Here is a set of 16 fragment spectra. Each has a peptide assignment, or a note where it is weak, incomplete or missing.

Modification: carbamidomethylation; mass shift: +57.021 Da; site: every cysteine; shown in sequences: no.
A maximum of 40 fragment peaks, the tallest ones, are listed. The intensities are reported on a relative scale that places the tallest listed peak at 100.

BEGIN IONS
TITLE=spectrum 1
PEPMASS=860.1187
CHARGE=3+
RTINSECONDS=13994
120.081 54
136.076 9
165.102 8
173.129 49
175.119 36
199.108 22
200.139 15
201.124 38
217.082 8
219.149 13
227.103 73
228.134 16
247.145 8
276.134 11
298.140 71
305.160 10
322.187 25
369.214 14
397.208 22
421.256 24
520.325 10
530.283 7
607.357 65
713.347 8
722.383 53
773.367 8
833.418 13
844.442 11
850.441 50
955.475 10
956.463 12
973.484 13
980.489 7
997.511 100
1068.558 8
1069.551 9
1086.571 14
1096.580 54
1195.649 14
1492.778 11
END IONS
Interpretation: SLLDTSNLELPEAVVFQDSVVFR (confidence 99%)
Observed mass: 2577.334 Da
Residues whose order the peaks leave open: S1-L2, L3-T5, S6-L8, P11-A13
Peak labels:
* 120.081 = imm F
* 173.129 = a2
* 175.119 = y1
* 199.108 = internal-PE-CO
* 200.139 = internal-NL-CO
* 201.124 = b2
* 217.082 = internal-DT
* 219.149 = internal-VF-CO
* 227.103 = internal-PE
* 228.134 = internal-NL
* 247.145 = internal-VF
* 276.134 = internal-FQ
* 298.140 = internal-PEA
* 305.160 = y2-NH3
* 322.187 = y2
* 397.208 = internal-PEAV
* 421.256 = y3
* 520.325 = y4
* 530.283 = b5
* 607.357 = y5
* 713.347 = b7-H2O
* 722.383 = y6
* 833.418 = y7-NH3
* 844.442 = b8
* 850.441 = y7
* 955.475 = b9-H2O
* 956.463 = b9-NH3
* 973.484 = b9
* 980.489 = y8-NH3
* 997.511 = y8
* 1068.558 = b10-H2O
* 1069.551 = b10-NH3
* 1086.571 = b10
* 1096.580 = y9
* 1195.649 = y10
* 1492.778 = y13

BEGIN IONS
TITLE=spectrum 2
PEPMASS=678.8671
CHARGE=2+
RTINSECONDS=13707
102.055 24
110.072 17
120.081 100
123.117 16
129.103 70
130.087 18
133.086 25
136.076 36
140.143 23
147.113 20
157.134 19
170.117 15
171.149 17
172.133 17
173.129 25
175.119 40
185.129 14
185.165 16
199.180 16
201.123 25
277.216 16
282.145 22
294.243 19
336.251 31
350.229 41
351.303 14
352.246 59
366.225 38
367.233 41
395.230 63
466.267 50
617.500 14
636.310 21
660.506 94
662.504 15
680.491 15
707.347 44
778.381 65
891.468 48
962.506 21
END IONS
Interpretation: [-17.0265]-QAVLALAASWTSR (confidence 99%)
Observed mass: 1355.720 Da
Residues whose order the peaks leave open: Q1-V3, S9-S12
Peak labels:
* 175.119 = y1
* 282.145 = b3
* 367.233 = a4
* 395.230 = b4
* 466.267 = b5
* 636.310 = y5
* 707.347 = y6
* 778.381 = y7
* 891.468 = y8
* 962.506 = y9

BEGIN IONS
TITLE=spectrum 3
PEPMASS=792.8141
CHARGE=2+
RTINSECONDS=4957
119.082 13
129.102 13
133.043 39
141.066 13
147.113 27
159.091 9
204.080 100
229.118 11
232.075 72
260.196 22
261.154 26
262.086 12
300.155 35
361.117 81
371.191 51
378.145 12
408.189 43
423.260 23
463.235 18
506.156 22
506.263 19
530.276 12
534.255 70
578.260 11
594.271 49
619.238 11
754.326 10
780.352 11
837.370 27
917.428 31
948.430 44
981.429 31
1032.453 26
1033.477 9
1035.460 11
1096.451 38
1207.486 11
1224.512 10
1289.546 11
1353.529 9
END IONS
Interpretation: CAEQDGSGWWM[+15.9949]NK (confidence 99%)
Observed mass: 1583.614 Da
Residues whose order the peaks leave open: C1-A2, G6-S7
Peak labels:
* 129.102 = y1-H2O
* 133.043 = a1
* 147.113 = y1
* 159.091 = imm W
* 204.080 = a2
* 232.075 = b2
* 261.154 = y2
* 262.086 = internal-M[+15.9949]N
* 361.117 = b3
* 408.189 = y3
* 594.271 = y4
* 780.352 = y5
* 837.370 = y6
* 917.428 = y8-CH4SO
* 981.429 = y8
* 1032.453 = y9-CH4SO
* 1096.451 = y9
* 1207.486 = y10-NH3
* 1224.512 = y10
* 1289.546 = y11-CH4SO

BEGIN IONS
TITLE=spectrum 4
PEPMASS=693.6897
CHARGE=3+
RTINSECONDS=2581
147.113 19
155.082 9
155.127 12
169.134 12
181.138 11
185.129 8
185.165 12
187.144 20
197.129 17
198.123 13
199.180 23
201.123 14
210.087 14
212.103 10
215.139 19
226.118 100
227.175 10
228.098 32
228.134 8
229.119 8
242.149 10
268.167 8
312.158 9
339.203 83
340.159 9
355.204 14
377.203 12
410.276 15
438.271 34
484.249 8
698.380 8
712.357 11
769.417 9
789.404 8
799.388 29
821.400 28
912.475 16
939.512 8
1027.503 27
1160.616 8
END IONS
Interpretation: PQLVPGGGASEM[+15.9949]AVAHALTEK (confidence 90%)
Observed mass: 2078.047 Da
Residues whose order the peaks leave open: P1-Q2, P5-V14, H16-L18, T19-E20
Peak labels:
* 147.113 = y1
* 155.082 = internal-PG
* 169.134 = internal-VP-CO
* 185.129 = internal-AL
* 187.144 = internal-LT-CO
* 197.129 = internal-VP
* 198.123 = a2
* 212.103 = internal-PGG
* 215.139 = internal-LT
* 226.118 = b2
* 242.149 = internal-QL
* 339.203 = b3
* 340.159 = internal-PGGGA
* 377.203 = y3
* 410.276 = a4
* 438.271 = b4
* 698.380 = y6
* 769.417 = y7
* 789.404 = y17-CH4SO^2
* 821.400 = y17^2

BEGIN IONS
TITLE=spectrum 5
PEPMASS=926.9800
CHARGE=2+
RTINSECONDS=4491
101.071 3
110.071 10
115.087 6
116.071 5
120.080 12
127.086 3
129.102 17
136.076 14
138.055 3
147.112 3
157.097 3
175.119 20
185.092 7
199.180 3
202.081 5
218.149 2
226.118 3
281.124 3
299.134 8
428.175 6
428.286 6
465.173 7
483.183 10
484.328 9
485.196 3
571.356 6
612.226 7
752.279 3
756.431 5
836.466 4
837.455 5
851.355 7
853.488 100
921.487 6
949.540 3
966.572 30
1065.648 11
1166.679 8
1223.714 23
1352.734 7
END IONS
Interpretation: SGGPSNEGTVLPGQSPVLR as its M+1 isotope (confidence 65%); else SGGPSN[+0.9840]EGTVLPGQSPVLR (confidence 20%)
A deamidated peptide is hard to tell from a heavier isotope of the unmodified one.
Observed mass: 1851.945 Da (M+1 peak)
Peak labels, assuming the first:
* 101.071 = imm Q
* 157.097 = internal-PS-CO
* 175.119 = y1
* 185.092 = internal-PS
* 202.081 = b3
* 281.124 = b4-H2O
* 299.134 = b4
* 428.175 = internal-PSNE
* 483.183 = b6-NH3
* 484.328 = y4
* 485.196 = internal-PSNEG
* 571.356 = y5
* 612.226 = b7-NH3
* 756.431 = y7
* 836.466 = y8-NH3
* 853.488 = y8
* 949.540 = y9-NH3
* 966.572 = y9
* 1065.648 = y10
* 1166.679 = y11
* 1223.714 = y12
* 1352.734 = y13

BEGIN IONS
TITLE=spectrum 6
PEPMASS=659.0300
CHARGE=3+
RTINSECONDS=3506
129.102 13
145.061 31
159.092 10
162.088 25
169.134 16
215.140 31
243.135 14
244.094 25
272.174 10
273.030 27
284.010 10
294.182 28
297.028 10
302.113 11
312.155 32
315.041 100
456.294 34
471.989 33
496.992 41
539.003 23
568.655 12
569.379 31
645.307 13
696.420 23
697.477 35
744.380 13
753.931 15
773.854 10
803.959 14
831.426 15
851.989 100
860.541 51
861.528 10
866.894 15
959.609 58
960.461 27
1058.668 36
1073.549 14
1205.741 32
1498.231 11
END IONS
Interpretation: SGQPVDWFVVYKLPALR (confidence 99%)
Observed mass: 1974.068 Da
Residues whose order the peaks leave open: S1-G2, P4-V5, P14-R17
Peak labels:
* 145.061 = b2
* 159.092 = imm W
* 302.113 = internal-DW
* 312.155 = internal-PVD
* 456.294 = y4
* 569.379 = y5
* 645.307 = internal-PVDWF
* 696.420 = y11^2
* 697.477 = y6
* 753.931 = y12^2
* 851.989 = y14^2
* 860.541 = y7
* 959.609 = y8
* 1058.668 = y9
* 1205.741 = y10

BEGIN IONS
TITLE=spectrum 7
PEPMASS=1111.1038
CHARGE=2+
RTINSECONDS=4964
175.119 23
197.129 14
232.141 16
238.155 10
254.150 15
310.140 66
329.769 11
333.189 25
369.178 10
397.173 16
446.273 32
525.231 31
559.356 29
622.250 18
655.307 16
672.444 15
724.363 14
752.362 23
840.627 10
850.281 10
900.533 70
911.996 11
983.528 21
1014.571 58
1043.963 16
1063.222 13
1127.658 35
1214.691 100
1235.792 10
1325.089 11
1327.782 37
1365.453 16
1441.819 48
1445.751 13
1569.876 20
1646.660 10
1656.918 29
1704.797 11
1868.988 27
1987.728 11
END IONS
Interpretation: VGVPPDSQNLSINPMLLLTGR (confidence 99%)
Observed mass: 2220.193 Da
Residues whose order the peaks leave open: V1-V3, P5-D6, P14-M15
Peak labels:
* 175.119 = y1
* 197.129 = internal-VP
* 232.141 = y2
* 238.155 = b3-H2O
* 254.150 = internal-GVP
* 310.140 = internal-PPD
* 333.189 = y3
* 397.173 = internal-PPDS
* 446.273 = y4
* 525.231 = internal-PPDSQ
* 559.356 = y5
* 655.307 = internal-PDSQNL
* 672.444 = y6
* 900.533 = y8
* 983.528 = y18^2
* 1014.571 = y9
* 1127.658 = y10
* 1214.691 = y11
* 1327.782 = y12
* 1441.819 = y13
* 1569.876 = y14
* 1656.918 = y15
* 1868.988 = y17

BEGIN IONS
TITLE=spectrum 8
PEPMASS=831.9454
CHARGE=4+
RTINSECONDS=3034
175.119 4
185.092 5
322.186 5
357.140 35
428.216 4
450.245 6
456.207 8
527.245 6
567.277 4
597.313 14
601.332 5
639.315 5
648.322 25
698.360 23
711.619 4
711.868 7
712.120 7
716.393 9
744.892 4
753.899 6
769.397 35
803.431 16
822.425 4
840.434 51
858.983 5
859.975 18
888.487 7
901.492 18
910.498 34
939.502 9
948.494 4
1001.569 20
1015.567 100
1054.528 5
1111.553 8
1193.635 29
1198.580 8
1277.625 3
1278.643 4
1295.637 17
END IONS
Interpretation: LAEPPRDSLREELVITPLPSGDVAATFQFR (confidence 99%)
Observed mass: 3323.752 Da
Residues whose order the peaks leave open: L1-L13, P17-L18
Peak labels:
* 175.119 = y1
* 185.092 = internal-PS
* 322.186 = y2
* 357.140 = internal-PSGD
* 450.245 = y3
* 456.207 = internal-PSGDV
* 527.245 = internal-PSGDVA
* 567.277 = internal-PLPSGD
* 597.313 = y4
* 639.315 = y12-H2O^2
* 648.322 = y12^2
* 698.360 = y5
* 744.892 = b13-H2O^2
* 753.899 = b13^2
* 769.397 = y6
* 803.431 = b14^2
* 822.425 = y7-H2O
* 840.434 = y7
* 859.975 = b15^2
* 901.492 = b16-H2O^2
* 910.498 = b16^2
* 939.502 = y8
* 1015.567 = b18^2
* 1054.528 = y9
* 1111.553 = y10
* 1193.635 = b22^2
* 1198.580 = y11
* 1277.625 = y12-H2O
* 1295.637 = y12

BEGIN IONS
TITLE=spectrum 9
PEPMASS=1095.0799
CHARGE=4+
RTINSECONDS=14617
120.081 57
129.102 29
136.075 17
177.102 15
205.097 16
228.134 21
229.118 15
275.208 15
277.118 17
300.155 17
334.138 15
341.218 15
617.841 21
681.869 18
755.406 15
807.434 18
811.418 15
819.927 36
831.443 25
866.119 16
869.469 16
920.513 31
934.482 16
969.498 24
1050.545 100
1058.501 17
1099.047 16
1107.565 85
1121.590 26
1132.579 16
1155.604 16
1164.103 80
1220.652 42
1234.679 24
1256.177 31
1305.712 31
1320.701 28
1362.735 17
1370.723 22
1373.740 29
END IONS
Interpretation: LNLIHSEISNLAGFEVEAIINPTNADIDLKDDLGNTLEKK (confidence 90%)
Observed mass: 4376.290 Da
Residues whose order the peaks leave open: L1-N2, I4-E7, S9-N10, P22-D28, L29-K30, D31-E38
Peak labels:
* 120.081 = imm F
* 129.102 = y1-H2O
* 177.102 = internal-GF-CO
* 205.097 = internal-GF
* 228.134 = b2
* 229.118 = internal-EV
* 275.208 = y2
* 277.118 = internal-FE
* 300.155 = internal-VEA
* 334.138 = internal-GFE
* 341.218 = b3
* 617.841 = b11^2
* 681.869 = b13^2
* 755.406 = b14^2
* 807.434 = b7
* 811.418 = b15-NH3^2
* 819.927 = b15^2
* 869.469 = b16^2
* 920.513 = b8
* 969.498 = b18^2
* 1050.545 = y19^2
* 1099.047 = y20-NH3^2
* 1107.565 = y20^2
* 1121.590 = b10
* 1132.579 = y10
* 1155.604 = y21-NH3^2
* 1164.103 = y21^2
* 1220.652 = y22^2
* 1234.679 = b11
* 1256.177 = y23^2
* 1305.712 = b12
* 1320.701 = y24^2
* 1362.735 = b13
* 1373.740 = y12

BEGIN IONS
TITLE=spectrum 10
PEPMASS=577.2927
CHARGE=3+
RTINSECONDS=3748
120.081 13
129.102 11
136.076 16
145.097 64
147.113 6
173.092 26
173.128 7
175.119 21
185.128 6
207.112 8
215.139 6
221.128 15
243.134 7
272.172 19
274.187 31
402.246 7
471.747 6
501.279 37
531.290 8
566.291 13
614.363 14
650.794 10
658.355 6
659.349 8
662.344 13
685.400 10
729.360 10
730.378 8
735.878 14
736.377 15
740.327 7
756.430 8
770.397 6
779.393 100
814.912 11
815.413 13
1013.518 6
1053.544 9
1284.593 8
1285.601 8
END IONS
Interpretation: TASFNRPNLYYEVR (confidence 99%)
Observed mass: 1728.856 Da
Residues whose order the peaks leave open: N5-R6, P7-L9, Y11-E12
Peak labels:
* 120.081 = imm F
* 136.076 = imm Y
* 145.097 = a2
* 173.092 = b2
* 175.119 = y1
* 274.187 = y2
* 566.291 = y4
* 662.344 = y10^2
* 729.360 = y5
* 735.878 = y11^2
* 736.377 = y11^2+i
* 779.393 = y12^2
* 814.912 = y13^2
* 815.413 = y13^2+i
* 1053.544 = y8

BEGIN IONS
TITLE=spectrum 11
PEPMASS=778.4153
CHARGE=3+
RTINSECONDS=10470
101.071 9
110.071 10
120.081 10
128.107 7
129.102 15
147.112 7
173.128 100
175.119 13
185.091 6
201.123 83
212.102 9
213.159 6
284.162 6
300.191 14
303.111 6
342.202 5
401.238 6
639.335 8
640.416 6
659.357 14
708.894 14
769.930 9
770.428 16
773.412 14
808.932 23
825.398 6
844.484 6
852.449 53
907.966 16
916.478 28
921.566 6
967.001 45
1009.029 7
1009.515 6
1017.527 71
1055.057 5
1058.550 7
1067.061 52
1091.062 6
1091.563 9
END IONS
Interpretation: TVVTTQSAEVGAAETTLTELRR (confidence 90%)
Observed mass: 2332.224 Da
Residues whose order the peaks leave open: T1-V2, G11-R21
Peak labels:
* 101.071 = imm Q
* 173.128 = a2
* 175.119 = y1
* 201.123 = b2
* 300.191 = b3
* 401.238 = b4
* 659.357 = y12^2
* 708.894 = y13^2
* 773.412 = y14^2
* 808.932 = y15^2
* 852.449 = y16^2
* 907.966 = y17-NH3^2
* 916.478 = y17^2
* 967.001 = y18^2
* 1017.527 = y19^2
* 1058.550 = y20-NH3^2
* 1067.061 = y20^2

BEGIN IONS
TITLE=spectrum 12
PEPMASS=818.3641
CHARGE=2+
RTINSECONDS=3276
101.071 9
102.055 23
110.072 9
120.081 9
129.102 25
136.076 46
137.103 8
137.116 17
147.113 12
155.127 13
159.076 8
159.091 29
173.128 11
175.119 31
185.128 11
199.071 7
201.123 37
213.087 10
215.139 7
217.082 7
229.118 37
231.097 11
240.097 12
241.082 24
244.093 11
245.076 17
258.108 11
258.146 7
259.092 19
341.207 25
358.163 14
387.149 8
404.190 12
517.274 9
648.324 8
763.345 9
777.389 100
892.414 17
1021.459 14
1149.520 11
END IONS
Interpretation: VEEEQEDPYLNDR (confidence 99%)
Observed mass: 1634.714 Da
Residues whose order the peaks leave open: V1-E2, P8-Y9, N11-D12
Peak labels:
* 101.071 = imm Q
* 102.055 = imm E
* 136.076 = imm Y
* 175.119 = y1
* 201.123 = a2
* 213.087 = internal-DP
* 217.082 = internal-ED-CO
* 229.118 = b2
* 231.097 = internal-EE-CO
* 240.097 = internal-EQ-H2O
* 241.082 = internal-EE-H2O
* 245.076 = internal-ED
* 258.108 = internal-EQ
* 259.092 = internal-EE
* 358.163 = b3
* 387.149 = internal-EEQ
* 404.190 = y3
* 517.274 = y4
* 777.389 = y6
* 892.414 = y7
* 1021.459 = y8
* 1149.520 = y9

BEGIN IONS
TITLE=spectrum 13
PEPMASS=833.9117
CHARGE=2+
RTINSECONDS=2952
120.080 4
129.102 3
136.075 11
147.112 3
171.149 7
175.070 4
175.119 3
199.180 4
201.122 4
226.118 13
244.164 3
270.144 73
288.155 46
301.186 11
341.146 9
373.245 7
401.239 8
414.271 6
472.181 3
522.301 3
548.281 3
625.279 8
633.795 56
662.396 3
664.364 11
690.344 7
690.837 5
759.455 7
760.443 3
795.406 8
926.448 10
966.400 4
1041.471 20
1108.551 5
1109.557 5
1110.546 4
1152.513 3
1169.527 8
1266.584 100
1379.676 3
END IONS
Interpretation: SSLLPQDMMSYIGPK (confidence 99%)
Observed mass: 1665.809 Da
Residues whose order the peaks leave open: S10-Y11
Peak labels:
* 129.102 = y1-H2O
* 136.075 = imm Y
* 147.112 = y1
* 175.070 = b2
* 201.122 = internal-SL
* 226.118 = internal-PQ
* 244.164 = y2
* 270.144 = b3-H2O
* 288.155 = b3
* 301.186 = y3
* 341.146 = internal-PQD
* 373.245 = a4
* 401.239 = b4
* 414.271 = y4
* 625.279 = y11-NH3^2
* 633.795 = y11^2
* 664.364 = y6
* 690.344 = y12^2
* 795.406 = y7
* 926.448 = y8
* 1041.471 = y9
* 1152.513 = y10-NH3
* 1169.527 = y10
* 1266.584 = y11
* 1379.676 = y12

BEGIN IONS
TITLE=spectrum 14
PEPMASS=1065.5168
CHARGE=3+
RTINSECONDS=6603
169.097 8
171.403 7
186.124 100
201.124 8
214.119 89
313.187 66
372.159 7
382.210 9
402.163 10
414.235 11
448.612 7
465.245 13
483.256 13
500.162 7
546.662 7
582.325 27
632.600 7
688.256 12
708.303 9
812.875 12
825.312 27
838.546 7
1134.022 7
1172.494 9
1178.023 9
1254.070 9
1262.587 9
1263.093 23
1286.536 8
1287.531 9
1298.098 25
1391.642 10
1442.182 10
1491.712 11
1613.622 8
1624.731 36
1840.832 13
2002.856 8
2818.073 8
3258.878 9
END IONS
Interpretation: NVVTSVAGLSAQDISQPLQNSFIHTGHGDSD (confidence 90%)
Observed mass: 3193.529 Da
Residues whose order the peaks leave open: N1-V2, S5-V6, G8-S10, A11-Q16, P17-Q19, S21-I23, T25-D31
Peak labels:
* 186.124 = a2
* 201.124 = internal-VT
* 214.119 = b2
* 313.187 = b3
* 402.163 = internal-SAQD
* 414.235 = b4
* 483.256 = b5-H2O
* 582.325 = b6-H2O
* 688.256 = y7
* 812.875 = y15^2
* 825.312 = y8
* 1134.022 = y21^2
* 1172.494 = y11
* 1254.070 = y24-NH3^2
* 1262.587 = y24^2
* 1263.093 = y24^2+i
* 1286.536 = y12
* 1287.531 = y12+i
* 1298.098 = y25^2
* 1624.731 = y15

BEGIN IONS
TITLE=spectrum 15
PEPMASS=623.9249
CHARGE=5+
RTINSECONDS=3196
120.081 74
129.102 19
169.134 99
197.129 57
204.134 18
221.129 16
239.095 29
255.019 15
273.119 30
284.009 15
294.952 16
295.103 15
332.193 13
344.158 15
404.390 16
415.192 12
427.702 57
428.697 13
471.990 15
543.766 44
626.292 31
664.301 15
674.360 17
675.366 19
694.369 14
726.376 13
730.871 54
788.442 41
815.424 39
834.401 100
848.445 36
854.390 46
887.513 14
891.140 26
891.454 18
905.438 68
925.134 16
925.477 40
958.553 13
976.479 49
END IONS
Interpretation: PVFTEVDTFHLDKYKTIKVPMMYGAGK (confidence 60%)
Observed mass: 3114.588 Da
Peak labels:
* 120.081 = imm F
* 129.102 = y1-H2O
* 169.134 = a2
* 197.129 = b2
* 204.134 = y2
* 332.193 = y4
* 427.702 = y8^2
* 626.292 = y6
* 854.390 = y8

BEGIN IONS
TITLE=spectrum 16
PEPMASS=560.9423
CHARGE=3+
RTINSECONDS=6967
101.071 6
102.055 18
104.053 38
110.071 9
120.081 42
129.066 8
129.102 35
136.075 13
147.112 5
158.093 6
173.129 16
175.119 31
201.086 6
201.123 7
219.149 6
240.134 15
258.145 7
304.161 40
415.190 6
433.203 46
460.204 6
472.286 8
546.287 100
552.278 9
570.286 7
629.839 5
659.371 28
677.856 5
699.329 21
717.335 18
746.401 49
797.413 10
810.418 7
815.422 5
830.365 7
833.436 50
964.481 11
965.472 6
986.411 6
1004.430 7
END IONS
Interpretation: Q[+0.9840]KTGTAEMSSILEER (confidence 99%)
Observed mass: 1679.805 Da
Residues whose order the peaks leave open: Q1-K2, T3-E7
Peak labels:
* 102.055 = a1
* 104.053 = imm M
* 158.093 = y1-NH3
* 173.129 = internal-SI-CO
* 175.119 = y1
* 201.086 = internal-AE
* 201.123 = internal-SI
* 240.134 = b2-H2O
* 258.145 = b2
* 304.161 = y2
* 415.190 = y3-H2O
* 433.203 = y3
* 546.287 = y4
* 570.286 = b6-H2O
* 659.371 = y5
* 699.329 = b7-H2O
* 717.335 = b7
* 746.401 = y6
* 815.422 = y7-H2O
* 830.365 = b8-H2O
* 833.436 = y7
* 964.481 = y8
* 1004.430 = b10-H2O

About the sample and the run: Origin (species): Homo sapiens. MS/MS fragmentation: HCD.